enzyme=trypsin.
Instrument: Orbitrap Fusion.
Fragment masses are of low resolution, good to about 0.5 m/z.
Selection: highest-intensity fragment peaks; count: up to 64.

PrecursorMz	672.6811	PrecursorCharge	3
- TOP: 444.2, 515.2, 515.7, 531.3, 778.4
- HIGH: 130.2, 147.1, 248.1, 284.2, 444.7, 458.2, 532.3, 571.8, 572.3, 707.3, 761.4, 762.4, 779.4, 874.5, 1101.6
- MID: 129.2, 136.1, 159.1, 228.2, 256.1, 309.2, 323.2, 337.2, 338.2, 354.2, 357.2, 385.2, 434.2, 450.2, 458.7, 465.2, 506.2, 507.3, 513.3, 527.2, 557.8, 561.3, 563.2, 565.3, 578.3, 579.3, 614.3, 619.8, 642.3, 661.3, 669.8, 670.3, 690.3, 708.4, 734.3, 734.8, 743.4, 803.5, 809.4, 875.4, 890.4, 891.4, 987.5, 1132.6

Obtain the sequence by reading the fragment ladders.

The 3+ precursor ion, m/z 672.6811, has neutral mass 2015.021 Da.

y series from the C-terminal end, starting value H2O + H+ (19.018):
y1 147.1: +128.1 = K/Q
y2 248.1: +101.0 = T
y3 434.2: +186.1 = W
y4 531.3: +97.1 = P
y6 761.4: +230.1 = a mass that would fit D + D, or E + T, or M + V
y7 874.5: +113.1 = L/I
y8 987.5: +113.0 = L/I
y9 1101.6: +114.1 = N
End of the y ladder to MH+: 914.4 = a gap that this step does not resolve

Take a proton (1.007) as the start and read the b series from the N-terminus:
b? 337.2: +336.2 = a gap that this step does not resolve
b? 465.2: +128.0 = K/Q
b? 578.3: +113.1 = L/I
b? 707.3: +129.0 = E
b? 778.4: +71.1 = A

Joining the ladders at b 778.4 and y 1101.6: 137.0 = H

Combined: <gap 336.2>(K/Q)LEAHNLL<gap 230.1>PWT(K/Q). These steps give only the mass of each gap. Any L could be I.

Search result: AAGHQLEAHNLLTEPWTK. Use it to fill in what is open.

The gap of 336.2 is AAGH, calculated 336.155.
The gap of 230.1 is TE, calculated 230.090.
Peptide mass: 2015.022 Da (calculated).

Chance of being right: 0.99
Labelled peaks: 147.1 [y1], 159.1 [imm W], 248.1 [y2], 309.2 [a4], 337.2 [b4], 354.2 [b7^2], 434.2 [y3], 458.2 [b9^2], 465.2 [b5], 506.2 [b10-H2O^2], 513.3 [y4-H2O], 515.2 [b10^2], 531.3 [y4], 532.3 [y4 isotope], 561.3 [b6-NH3], 571.8 [b11^2], 578.3 [b6], 642.3 [y5-H2O], 669.8 [b13-H2O^2], 690.3 [b7-NH3], 707.3 [b7], 708.4 [b7 isotope], 734.3 [b14-H2O^2], 743.4 [b14^2 or y6-H2O], 761.4 [y6], 762.4 [y6 isotope], 778.4 [b8], 779.4 [b8 isotope], 874.5 [y7], 875.4 [y7 isotope], 987.5 [y8], 1101.6 [y9]